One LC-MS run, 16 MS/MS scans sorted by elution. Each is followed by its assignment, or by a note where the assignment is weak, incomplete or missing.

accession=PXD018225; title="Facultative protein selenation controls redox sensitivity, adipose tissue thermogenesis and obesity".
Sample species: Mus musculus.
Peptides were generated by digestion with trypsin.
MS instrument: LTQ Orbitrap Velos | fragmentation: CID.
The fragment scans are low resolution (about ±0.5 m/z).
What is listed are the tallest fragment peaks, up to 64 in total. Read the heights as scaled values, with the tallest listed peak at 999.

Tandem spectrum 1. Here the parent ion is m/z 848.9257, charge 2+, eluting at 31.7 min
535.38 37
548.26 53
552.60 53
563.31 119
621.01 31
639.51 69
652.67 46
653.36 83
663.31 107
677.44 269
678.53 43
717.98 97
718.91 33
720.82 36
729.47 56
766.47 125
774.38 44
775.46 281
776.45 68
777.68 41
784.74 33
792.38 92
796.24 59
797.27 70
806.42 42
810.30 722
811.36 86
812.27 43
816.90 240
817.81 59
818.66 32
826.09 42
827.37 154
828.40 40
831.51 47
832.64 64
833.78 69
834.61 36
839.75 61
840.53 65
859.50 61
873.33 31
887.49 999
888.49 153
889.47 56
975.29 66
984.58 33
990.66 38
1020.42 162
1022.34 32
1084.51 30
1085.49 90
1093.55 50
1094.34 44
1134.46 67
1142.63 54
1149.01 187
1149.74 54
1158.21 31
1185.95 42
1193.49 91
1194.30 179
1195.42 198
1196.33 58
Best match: [TMT6plex]-PHVNPLPTGYEDE (confidence 0.99)
Molecular formula: C73[13C]4H114N17[15N]O25
Precursor mass error: +3.6 ppm
Bond coverage: 10 of 12
Precursor neutral mass: 1695.837 Da
Residues whose order the peaks leave open: P1-V3
Annotation: 810.30 = y7 | 1020.42 = y9 | 1134.46 = y10 | 563.31 = b3 | 677.44 = b4 | 774.38 = b5 | 887.49 = b6 | 984.58 = b7 | 1085.49 = b8 | 1142.63 = b9 | 653.36 = b10²⁺ | 717.98 = b11²⁺ | 775.46 = b12²⁺ | 535.38 = a3 | 859.50 = a6 | 678.53 = b4 isotope | 811.36 = y7 isotope | 888.49 = b6 isotope

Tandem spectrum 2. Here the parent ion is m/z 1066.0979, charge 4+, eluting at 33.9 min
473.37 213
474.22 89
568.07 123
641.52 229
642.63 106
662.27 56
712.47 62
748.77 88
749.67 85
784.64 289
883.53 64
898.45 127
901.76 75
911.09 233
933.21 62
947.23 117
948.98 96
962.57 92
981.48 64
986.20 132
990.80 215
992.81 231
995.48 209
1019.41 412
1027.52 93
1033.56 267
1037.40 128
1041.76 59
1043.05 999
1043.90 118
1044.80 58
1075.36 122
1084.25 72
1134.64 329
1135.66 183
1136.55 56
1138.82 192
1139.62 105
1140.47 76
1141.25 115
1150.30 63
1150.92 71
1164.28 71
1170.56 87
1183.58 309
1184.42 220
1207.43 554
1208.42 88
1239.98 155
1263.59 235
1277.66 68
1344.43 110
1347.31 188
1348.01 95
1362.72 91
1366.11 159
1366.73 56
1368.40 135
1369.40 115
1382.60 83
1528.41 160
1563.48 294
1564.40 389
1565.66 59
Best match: [TMT6plex]-QEQHEEEK[TMT6plex]APEVSPAQPK[TMT6plex]PGVAAPPEVAPAPK[TMT6plex] selected as M+2 (confidence 0.75) / [TMT6plex]-QEQHEEEK[TMT6plex]APEVSPAQ[Deamidated]PK[TMT6plex]PGVAAPPEVAPAPK[TMT6plex] selected as M+1 (confidence 0.10) / [TMT6plex]-Q[Deamidated]EQHEEEK[TMT6plex]APEVSPAQPK[TMT6plex]PGVAAPPEVAPAPK[TMT6plex] selected as M+1 (confidence 0.10)
The 1 Da shift has two readings: isotope or deamidation.
Precursor neutral mass: 4260.362 Da (M+2 peak)
Annotation (top candidate): 473.37 = y2 | 641.52 = y4 | 712.47 = y5 | 1134.64 = y9 | 568.07 = y9²⁺ | 992.81 = y16²⁺ | 662.27 = y16³⁺ | 898.45 = y23³⁺ | 1382.60 = y24²⁺ | 784.64 = b9²⁺ | 947.23 = b12²⁺ | 990.80 = b13²⁺ | 1138.82 = b16²⁺ | 1366.11 = b18²⁺ | 911.09 = b18³⁺ | 962.57 = b20³⁺ | 995.48 = b21³⁺ | 1563.48 = b23²⁺ | 1043.05 = b23³⁺ | 1183.58 = b27³⁺ | 1207.43 = b28³⁺ | 474.22 = y2 isotope | 642.63 = y4 isotope | 1135.66 = y9 isotope

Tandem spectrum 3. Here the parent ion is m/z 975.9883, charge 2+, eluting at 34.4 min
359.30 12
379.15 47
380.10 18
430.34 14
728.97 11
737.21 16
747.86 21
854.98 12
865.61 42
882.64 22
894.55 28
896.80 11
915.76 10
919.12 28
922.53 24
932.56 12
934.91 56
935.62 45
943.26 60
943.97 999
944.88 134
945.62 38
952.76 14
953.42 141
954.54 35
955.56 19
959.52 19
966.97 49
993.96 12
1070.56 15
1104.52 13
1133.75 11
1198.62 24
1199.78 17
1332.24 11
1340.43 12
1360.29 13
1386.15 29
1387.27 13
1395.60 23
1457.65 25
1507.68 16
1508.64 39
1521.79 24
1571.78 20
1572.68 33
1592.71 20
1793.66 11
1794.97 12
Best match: [TMT6plex]-EAPILQ[Deamidated]M[Oxidation]EQNGDFGR (confidence 0.15) / [TMT6plex]-EAPILQM[Oxidation]EQN[Deamidated]GDFGR (confidence 0.15) / [TMT6plex]-EAPILQM[Oxidation]EQNGDFGR selected as M+1 (confidence 0.05) / something else (confidence 0.65)
The 1 Da shift has two readings: isotope or deamidation.
Precursor neutral mass: 1949.962 Da
Annotation (top candidate): 379.15 = y3 | 922.53 = y8 | 1198.62 = y10 | 1521.79 = y13 | 882.64 = b6 | 1457.65 = b11 | 1572.68 = b12 | 865.61 = b6-NH3 | 966.97 = parent-H2O²⁺ | 1199.78 = y10 isotope

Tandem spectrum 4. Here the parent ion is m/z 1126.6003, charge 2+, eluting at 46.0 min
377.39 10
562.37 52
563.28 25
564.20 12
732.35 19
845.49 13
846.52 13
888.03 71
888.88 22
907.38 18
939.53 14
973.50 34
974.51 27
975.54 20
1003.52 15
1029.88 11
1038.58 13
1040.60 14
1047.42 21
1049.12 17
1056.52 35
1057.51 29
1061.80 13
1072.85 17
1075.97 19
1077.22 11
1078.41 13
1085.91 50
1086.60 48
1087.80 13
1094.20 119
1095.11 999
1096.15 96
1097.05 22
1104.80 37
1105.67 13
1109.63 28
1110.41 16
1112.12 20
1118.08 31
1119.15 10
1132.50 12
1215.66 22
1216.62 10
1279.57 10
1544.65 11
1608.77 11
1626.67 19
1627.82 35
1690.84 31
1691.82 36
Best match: [TMT6plex]-SQSLSLQMP[Oxidation]TQQDWK[TMT6plex] selected as M+1 (confidence 0.30) / [TMT6plex]-SQSLSLQM[Oxidation]PTQQDWK[TMT6plex] selected as M+1 (confidence 0.10) / [TMT6plex]-SQSLSLQM[Oxidation]PTQQ[Deamidated]DWK[TMT6plex] (confidence 0.05) / [TMT6plex]-PLSVPLHTAAVHFC[Nethylmaleimide]SYR (confidence 0.05) / something else (confidence 0.50)
Precursor neutral mass: 2251.186 Da (M+1 peak)
Annotation (top candidate): 562.37 = y2 | 973.50 = b7 | 1104.80 = b8 | 1086.60 = b8-H2O | 563.28 = y2 isotope | 1105.67 = b8 isotope

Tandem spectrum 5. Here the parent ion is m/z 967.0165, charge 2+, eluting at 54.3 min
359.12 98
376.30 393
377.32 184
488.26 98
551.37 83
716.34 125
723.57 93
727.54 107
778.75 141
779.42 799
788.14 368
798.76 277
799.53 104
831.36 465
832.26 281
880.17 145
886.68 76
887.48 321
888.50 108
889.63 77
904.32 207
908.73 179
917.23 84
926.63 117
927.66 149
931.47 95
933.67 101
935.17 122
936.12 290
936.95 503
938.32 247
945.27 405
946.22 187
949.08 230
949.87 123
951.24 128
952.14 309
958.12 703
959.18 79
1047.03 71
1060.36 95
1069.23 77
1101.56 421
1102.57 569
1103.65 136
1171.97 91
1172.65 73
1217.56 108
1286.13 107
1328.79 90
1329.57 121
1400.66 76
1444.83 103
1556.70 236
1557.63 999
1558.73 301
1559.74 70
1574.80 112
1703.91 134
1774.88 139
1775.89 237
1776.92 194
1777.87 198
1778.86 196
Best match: [TMT6plex]-EEVEDLC[Nethylmaleimide]RLDK[TMT6plex] selected as M+1 (confidence 0.99)
Molecular formula: C77[13C]8H140N18[15N]2O28S
Bond coverage: 7 of 10
Precursor neutral mass: 1932.018 Da (M+1 peak)
Residues whose order the peaks leave open: V3-E4, L6-C7, L9-D10
Annotation: 376.30 = y1 | 1101.56 = y6 | 551.37 = y6²⁺ | 1444.83 = y9 | 359.12 = b1 | 488.26 = b2 | 716.34 = b4 | 831.36 = b5 | 1172.65 = b7 | 1328.79 = b8 | 1556.70 = b10 | 832.26 = b5 isotope

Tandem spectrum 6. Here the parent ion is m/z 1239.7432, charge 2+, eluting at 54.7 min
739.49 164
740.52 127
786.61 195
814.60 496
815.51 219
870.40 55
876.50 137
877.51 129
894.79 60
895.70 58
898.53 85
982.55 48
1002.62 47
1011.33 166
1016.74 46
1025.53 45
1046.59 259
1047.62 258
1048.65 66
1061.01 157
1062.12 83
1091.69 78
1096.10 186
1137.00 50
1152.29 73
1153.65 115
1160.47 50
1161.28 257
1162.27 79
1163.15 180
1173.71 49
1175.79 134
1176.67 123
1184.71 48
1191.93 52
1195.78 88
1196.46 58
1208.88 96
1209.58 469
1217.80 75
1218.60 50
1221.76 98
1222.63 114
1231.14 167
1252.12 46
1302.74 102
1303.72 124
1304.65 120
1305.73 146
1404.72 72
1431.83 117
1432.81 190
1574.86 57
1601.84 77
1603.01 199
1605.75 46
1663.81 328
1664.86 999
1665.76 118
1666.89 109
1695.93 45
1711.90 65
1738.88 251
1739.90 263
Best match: [TMT6plex]-QVK[TMT6plex]PYVEEGLHPQIIIR selected as M+1 (confidence 0.98)
Molecular formula: C109[13C]8H191N27[15N]2O29
Bond coverage: 7 of 16
Precursor neutral mass: 2477.472 Da (M+1 peak)
Residues whose order the peaks leave open: Q1-V2, P4-V6, G9-L10, P12-R17
Annotation: 739.49 = y6 | 876.50 = y7 | 1046.59 = y9 | 1175.79 = y10 | 1663.81 = y14 | 1011.33 = y15²⁺ | 814.60 = b3 | 1173.71 = b6 | 1302.74 = b7 | 1431.83 = b8 | 1601.84 = b10 | 1738.88 = b11 | 786.61 = a3 | 815.51 = b3 isotope | 1176.67 = y10 isotope | 1739.90 = b11 isotope

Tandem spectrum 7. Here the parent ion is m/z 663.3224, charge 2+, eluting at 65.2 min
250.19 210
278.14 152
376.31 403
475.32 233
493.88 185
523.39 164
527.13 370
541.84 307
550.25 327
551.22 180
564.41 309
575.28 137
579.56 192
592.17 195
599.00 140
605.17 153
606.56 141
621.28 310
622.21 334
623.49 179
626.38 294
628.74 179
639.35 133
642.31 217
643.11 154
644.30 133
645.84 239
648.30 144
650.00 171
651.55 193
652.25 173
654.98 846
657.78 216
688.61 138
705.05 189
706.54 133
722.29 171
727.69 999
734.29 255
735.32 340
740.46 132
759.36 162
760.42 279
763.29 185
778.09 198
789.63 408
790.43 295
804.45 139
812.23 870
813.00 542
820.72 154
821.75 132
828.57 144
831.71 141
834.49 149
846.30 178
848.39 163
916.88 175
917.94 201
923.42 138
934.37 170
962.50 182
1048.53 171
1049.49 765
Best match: NYSNLLAFC[Nethylmaleimide]R (confidence 0.98)
Molecular formula: C59H88N16O17S
Precursor mass error: +5.2 ppm
Bond coverage: 6 of 9
Precursor neutral mass: 1324.630 Da
Residues whose order the peaks leave open: S3-L5, C9-R10
Annotation: 550.25 = y3 | 621.28 = y4 | 734.29 = y5 | 1048.53 = y8 | 606.56 = y9²⁺ | 278.14 = b2 | 592.17 = b5 | 923.42 = b8 | 575.28 = b5-NH3 | 759.36 = b7-NH3 | 250.19 = a2

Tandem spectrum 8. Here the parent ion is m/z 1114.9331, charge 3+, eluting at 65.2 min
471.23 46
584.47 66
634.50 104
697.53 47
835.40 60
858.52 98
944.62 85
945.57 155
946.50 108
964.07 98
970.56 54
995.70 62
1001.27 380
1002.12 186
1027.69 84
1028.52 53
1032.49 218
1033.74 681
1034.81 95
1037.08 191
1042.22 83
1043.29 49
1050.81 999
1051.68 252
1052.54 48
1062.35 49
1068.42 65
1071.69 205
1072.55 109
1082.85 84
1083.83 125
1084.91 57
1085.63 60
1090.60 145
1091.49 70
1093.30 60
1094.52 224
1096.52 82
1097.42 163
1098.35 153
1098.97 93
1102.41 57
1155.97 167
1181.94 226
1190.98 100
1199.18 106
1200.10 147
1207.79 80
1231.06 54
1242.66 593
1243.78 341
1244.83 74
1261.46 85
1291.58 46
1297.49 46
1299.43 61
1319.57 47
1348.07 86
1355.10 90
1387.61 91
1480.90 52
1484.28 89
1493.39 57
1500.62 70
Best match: [TMT6plex]-LPEK[TMT6plex]EPAC[Nethylmaleimide]TYGNNVPLSPVDGSNK[TMT6plex] selected as M+1 (confidence 0.80) / [TMT6plex]-LPEK[TMT6plex]EPAC[Nethylmaleimide]TYGN[Deamidated]NVPLSPVDGSNK[TMT6plex] (confidence 0.05) / something else (confidence 0.15)
The 1 Da shift has two readings: isotope or deamidation.
Precursor neutral mass: 3341.777 Da (M+1 peak)
Annotation (top candidate): 634.50 = y4 | 945.57 = y7 | 1032.49 = y8 | 1242.66 = y10 | 1387.61 = y21²⁺ | 858.52 = b10²⁺ | 1001.27 = b13²⁺ | 1050.81 = b14²⁺ | 1098.97 = b15²⁺ | 1155.97 = b16²⁺ | 1199.18 = b17²⁺ | 1297.49 = b19²⁺ | 1355.10 = b20²⁺ | 1027.69 = a5 | 946.50 = y7 isotope | 1243.78 = y10 isotope

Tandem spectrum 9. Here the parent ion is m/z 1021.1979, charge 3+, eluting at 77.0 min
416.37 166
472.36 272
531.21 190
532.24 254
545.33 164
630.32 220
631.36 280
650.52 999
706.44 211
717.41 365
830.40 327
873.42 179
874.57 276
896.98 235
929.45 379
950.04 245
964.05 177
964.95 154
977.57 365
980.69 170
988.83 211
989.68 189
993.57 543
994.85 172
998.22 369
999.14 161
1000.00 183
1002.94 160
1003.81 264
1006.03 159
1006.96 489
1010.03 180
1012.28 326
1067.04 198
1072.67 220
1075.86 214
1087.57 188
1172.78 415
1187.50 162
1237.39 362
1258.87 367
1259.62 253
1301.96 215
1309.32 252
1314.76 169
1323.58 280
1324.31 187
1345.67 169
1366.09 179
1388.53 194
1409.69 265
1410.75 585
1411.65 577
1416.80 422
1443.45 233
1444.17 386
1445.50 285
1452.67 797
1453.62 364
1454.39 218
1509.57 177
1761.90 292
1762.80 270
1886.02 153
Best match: [TMT6plex]-TQEELVTSNQLSSDLNERLEELQR selected as M+1 (confidence 0.50) / [TMT6plex]-TQEELVTSNQLSSDLN[Deamidated]ERLEELQR (confidence 0.25) / [TMT6plex]-TQEELVTSN[Deamidated]QLSSDLNERLEELQR (confidence 0.15) / [TMT6plex]-TQEELVTSNQ[Deamidated]LSSDLNERLEELQR (confidence 0.05)
The 1 Da shift has two readings: isotope or deamidation.
Precursor neutral mass: 3060.572 Da (M+1 peak)
Annotation (top candidate): 416.37 = y3 | 545.33 = y4 | 472.36 = y7²⁺ | 1072.67 = y8 | 650.52 = y10²⁺ | 1172.78 = y20²⁺ | 1237.39 = y21²⁺ | 1301.96 = y22²⁺ | 1366.09 = y23²⁺ | 717.41 = b4 | 830.40 = b5 | 929.45 = b6 | 1761.90 = b14 | 994.85 = b16²⁺ | 1258.87 = b20²⁺ | 1323.58 = b21²⁺ | 1444.17 = b23²⁺ | 1762.80 = b14 isotope

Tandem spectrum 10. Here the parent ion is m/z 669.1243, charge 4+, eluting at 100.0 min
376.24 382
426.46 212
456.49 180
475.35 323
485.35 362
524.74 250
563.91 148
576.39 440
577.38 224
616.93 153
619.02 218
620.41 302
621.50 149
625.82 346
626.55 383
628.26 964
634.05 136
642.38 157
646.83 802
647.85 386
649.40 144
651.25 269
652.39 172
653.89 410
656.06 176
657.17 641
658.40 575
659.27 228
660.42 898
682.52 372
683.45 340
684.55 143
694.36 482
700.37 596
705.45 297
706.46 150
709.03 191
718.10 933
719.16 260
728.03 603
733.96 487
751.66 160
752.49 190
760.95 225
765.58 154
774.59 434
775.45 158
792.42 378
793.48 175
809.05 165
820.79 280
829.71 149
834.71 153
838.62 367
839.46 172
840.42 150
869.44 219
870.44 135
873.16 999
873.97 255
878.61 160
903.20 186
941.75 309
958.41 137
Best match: [TMT6plex]-ALAPTWEQLALGLEHSETVK[TMT6plex] with a sodium ion in place of a proton (+21.982 Da); the site is not settled (confidence 0.90)
Precursor neutral mass: 2672.468 Da
Annotation: 376.24 = y1 | 475.35 = y2 | 576.39 = y3 | 705.45 = y4 | 792.42 = y5 | 682.52 = y10²⁺ | 718.10 = y11²⁺ | 774.59 = y12²⁺ | 838.62 = y13²⁺ | 903.20 = y14²⁺ | 485.35 = b3 | 869.44 = b6 | 656.06 = b10²⁺ | 873.16 = b14²⁺ | 941.75 = b15²⁺ | 577.38 = y3 isotope | 706.46 = y4 isotope | 793.48 = y5 isotope | 870.44 = b6 isotope

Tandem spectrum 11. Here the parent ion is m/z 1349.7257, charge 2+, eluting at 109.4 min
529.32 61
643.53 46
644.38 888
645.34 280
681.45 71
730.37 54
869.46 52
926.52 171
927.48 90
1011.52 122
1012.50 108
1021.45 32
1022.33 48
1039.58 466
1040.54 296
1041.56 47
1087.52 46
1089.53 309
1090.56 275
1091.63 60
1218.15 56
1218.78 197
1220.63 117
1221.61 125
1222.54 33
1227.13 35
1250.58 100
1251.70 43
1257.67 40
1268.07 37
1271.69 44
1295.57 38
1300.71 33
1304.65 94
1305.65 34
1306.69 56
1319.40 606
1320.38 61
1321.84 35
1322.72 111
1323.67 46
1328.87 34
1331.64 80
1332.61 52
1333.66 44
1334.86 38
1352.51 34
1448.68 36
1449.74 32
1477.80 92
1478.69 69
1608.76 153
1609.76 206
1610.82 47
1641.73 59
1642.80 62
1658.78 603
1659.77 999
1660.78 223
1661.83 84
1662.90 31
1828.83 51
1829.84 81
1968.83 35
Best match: [TMT6plex]-IGEDPQGIPNNLMPYVSQVAIGR selected as M+1 (confidence 0.85) / [TMT6plex]-IGEDPQGIPNN[Deamidated]LMPYVSQVAIGR (confidence 0.10)
The 1 Da shift has two readings: isotope or deamidation.
Molecular formula: C116[13C]4H194N31[15N]O36S
Bond coverage: 10 of 22
Precursor neutral mass: 2697.437 Da (M+1 peak)
Residues whose order the peaks leave open: I1-E3, P5-Q6, P9-N10, N11-L12, P14-V16, Q18-R23
Annotation (top candidate): 643.53 = y6 | 730.37 = y7 | 1089.53 = y10 | 1220.63 = y11 | 1658.78 = y15 | 1828.83 = y17 | 529.32 = b3 | 644.38 = b4 | 869.46 = b6 | 926.52 = b7 | 1039.58 = b8 | 1250.58 = b10 | 1477.80 = b12 | 1608.76 = b13 | 1021.45 = b8-H2O | 1011.52 = a8 | 645.34 = b4 isotope | 927.48 = b7 isotope | 1040.54 = b8 isotope | 1251.70 = b10 isotope | 1478.69 = b12 isotope

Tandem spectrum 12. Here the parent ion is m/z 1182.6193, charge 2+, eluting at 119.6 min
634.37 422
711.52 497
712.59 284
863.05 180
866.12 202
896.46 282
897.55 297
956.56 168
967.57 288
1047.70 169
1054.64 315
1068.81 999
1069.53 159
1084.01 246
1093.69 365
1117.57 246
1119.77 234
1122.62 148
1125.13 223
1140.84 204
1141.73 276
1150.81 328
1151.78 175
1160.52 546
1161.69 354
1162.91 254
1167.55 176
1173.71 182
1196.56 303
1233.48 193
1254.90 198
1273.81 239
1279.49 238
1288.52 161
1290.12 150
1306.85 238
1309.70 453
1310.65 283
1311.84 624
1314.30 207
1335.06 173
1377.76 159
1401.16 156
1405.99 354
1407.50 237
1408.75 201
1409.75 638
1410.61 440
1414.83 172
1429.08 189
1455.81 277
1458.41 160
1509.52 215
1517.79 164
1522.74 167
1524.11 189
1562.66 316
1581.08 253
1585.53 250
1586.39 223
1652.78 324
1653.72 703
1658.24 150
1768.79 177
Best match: [TMT6plex]-LGPVDMLVNC[Nethylmaleimide]AGTSMSGK[TMT6plex] selected as M+1 (confidence 0.65) / something else (confidence 0.35)
Precursor neutral mass: 2363.224 Da (M+1 peak)
Annotation: 896.46 = y7 | 967.57 = y8 | 1309.70 = y10 | 1652.78 = y13 | 711.52 = b5 | 1054.64 = b8 | 712.59 = b5 isotope | 1310.65 = y10 isotope

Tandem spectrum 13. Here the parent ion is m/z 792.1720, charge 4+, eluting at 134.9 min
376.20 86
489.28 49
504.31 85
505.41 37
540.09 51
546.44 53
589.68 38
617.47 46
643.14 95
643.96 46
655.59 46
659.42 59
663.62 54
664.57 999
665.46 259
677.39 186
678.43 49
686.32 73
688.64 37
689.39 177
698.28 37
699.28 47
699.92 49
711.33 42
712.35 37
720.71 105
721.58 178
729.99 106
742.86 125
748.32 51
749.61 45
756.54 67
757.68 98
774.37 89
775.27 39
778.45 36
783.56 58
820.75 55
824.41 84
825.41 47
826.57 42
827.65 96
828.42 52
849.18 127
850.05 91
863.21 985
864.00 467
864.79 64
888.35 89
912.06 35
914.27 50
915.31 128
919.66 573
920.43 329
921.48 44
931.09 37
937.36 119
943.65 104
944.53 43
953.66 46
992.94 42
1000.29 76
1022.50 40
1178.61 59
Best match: [TMT6plex]-ENEFYMQLLQQALPPEQQMLQK[TMT6plex] selected as M+1 (confidence 0.85) / something else (confidence 0.15)
Molecular formula: C136[13C]8H228N32[15N]2O41S2
Bond coverage: 8 of 21
Precursor neutral mass: 3164.659 Da (M+1 peak)
Residues whose order the peaks leave open: E1-Q10, P14-Q18
Annotation: 376.20 = y1 | 504.31 = y2 | 617.47 = y3 | 748.32 = y4 | 664.57 = y9²⁺ | 756.54 = y11²⁺ | 820.75 = y12²⁺ | 827.65 = b11²⁺ | 863.21 = b12²⁺ | 919.66 = b13²⁺ | 505.41 = y2 isotope

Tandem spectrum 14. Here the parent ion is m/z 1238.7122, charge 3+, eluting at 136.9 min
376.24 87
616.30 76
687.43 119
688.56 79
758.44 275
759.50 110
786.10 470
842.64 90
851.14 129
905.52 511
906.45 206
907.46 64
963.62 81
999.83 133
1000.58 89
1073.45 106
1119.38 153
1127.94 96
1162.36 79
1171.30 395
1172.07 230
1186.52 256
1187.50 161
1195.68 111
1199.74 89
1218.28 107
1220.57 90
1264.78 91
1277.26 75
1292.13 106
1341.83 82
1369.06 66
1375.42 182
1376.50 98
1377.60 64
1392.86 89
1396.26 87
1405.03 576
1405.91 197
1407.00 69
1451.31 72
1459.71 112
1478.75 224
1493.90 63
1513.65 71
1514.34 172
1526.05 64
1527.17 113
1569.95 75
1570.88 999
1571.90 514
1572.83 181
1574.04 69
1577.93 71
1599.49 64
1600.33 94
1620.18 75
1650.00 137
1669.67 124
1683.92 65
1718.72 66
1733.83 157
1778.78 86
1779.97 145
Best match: [TMT6plex]-ADVTAAFPALGTDQISELIPGK[TMT6plex]EELNVVK[TMT6plex] selected as M+1 (confidence 0.50) / [TMT6plex]-ADVTAAFPALGTDQ[Deamidated]ISELIPGK[TMT6plex]EELNVVK[TMT6plex] (confidence 0.40) / [TMT6plex]-ADVTAAFPALGTDQISELIPGK[TMT6plex]EELN[Deamidated]VVK[TMT6plex] (confidence 0.05)
The 1 Da shift has two readings: isotope or deamidation.
Precursor neutral mass: 3713.115 Da (M+1 peak)
Annotation (top candidate): 376.24 = y1 | 1570.88 = y10 | 786.10 = y10²⁺ | 963.62 = y13²⁺ | 1127.94 = y16²⁺ | 1405.03 = y22²⁺ | 1478.75 = y23²⁺ | 1514.34 = y24²⁺ | 1600.33 = y26²⁺ | 616.30 = b4 | 687.43 = b5 | 758.44 = b6 | 905.52 = b7 | 1073.45 = b9 | 1459.71 = b13 | 851.14 = b15²⁺ | 1620.18 = b27²⁺ | 1669.67 = b28²⁺ | 759.50 = b6 isotope | 906.45 = b7 isotope | 1571.90 = y10 isotope

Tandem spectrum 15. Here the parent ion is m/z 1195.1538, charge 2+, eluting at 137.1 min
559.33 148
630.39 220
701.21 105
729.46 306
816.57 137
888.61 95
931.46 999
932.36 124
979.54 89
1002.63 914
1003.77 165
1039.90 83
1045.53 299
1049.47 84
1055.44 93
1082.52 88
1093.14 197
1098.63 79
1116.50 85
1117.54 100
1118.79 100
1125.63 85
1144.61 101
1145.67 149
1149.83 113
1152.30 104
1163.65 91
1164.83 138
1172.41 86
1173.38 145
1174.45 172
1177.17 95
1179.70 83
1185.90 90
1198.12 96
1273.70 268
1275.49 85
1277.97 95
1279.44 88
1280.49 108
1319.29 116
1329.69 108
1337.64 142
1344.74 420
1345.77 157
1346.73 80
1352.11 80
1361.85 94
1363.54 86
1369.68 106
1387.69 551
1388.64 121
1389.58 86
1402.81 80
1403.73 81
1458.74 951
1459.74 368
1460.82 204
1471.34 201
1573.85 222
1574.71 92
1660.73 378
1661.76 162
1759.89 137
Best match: [TMT6plex]-DLTAVSN[Deamidated]NAGVDNFGLGLLLR (confidence 0.90) / [TMT6plex]-DLTAVSNN[Deamidated]AGVDNFGLGLLLR (confidence 0.10)
Same sequence; the site is what is uncertain.
Molecular formula: C102[13C]4H174N27[15N]O34
Precursor mass error: +3.3 ppm
Bond coverage: 10 of 20
Precursor neutral mass: 2388.293 Da
Residues whose order the peaks leave open: D1-T3, G10-V11, F14-R21
Annotation (top candidate): 888.61 = y8 | 1002.63 = y9 | 1117.54 = y10 | 1273.70 = y12 | 1344.74 = y13 | 1458.74 = y14 | 1573.85 = y15 | 1660.73 = y16 | 1759.89 = y17 | 559.33 = b3 | 630.39 = b4 | 729.46 = b5 | 816.57 = b6 | 931.46 = b7 | 1045.53 = b8 | 1116.50 = b9 | 1387.69 = b12 | 1098.63 = b9-H2O | 1369.68 = b12-H2O | 932.36 = b7 isotope | 1003.77 = y9 isotope | 1345.77 = y13 isotope | 1388.64 = b12 isotope | 1459.74 = y14 isotope | 1574.71 = y15 isotope | 1661.76 = y16 isotope

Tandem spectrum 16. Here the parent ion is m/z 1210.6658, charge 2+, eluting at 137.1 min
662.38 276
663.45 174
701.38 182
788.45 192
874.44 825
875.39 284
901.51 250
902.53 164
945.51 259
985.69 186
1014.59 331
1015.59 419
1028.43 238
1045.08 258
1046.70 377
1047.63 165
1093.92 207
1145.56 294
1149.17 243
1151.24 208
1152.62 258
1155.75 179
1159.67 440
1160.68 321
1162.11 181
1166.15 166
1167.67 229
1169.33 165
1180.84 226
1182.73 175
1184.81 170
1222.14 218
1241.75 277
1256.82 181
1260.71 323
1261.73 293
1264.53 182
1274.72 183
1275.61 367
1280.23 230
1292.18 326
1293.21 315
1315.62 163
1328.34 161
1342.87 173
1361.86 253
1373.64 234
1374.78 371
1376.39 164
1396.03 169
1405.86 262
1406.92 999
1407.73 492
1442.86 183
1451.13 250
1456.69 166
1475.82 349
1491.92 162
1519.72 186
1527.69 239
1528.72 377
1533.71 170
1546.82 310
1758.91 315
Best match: [TMT6plex]-GTALESLIMDITAPDSQAK[TMT6plex] selected as M+1 (confidence 0.99)
Molecular formula: C99[13C]8H181N23[15N]2O35S
Bond coverage: 10 of 18
Precursor neutral mass: 2419.317 Da (M+1 peak)
Residues whose order the peaks leave open: G1-E5, P14-D15, S16-K19
Annotation: 662.38 = y4 | 874.44 = y6 | 945.51 = y7 | 1046.70 = y8 | 1159.67 = y9 | 1274.72 = y10 | 1405.86 = y11 | 701.38 = b5 | 788.45 = b6 | 901.51 = b7 | 1014.59 = b8 | 1145.56 = b9 | 1260.71 = b10 | 1373.64 = b11 | 1456.69 = b12-H2O | 875.39 = y6 isotope | 902.53 = b7 isotope | 1047.63 = y8 isotope | 1160.68 = y9 isotope | 1261.73 = b10 isotope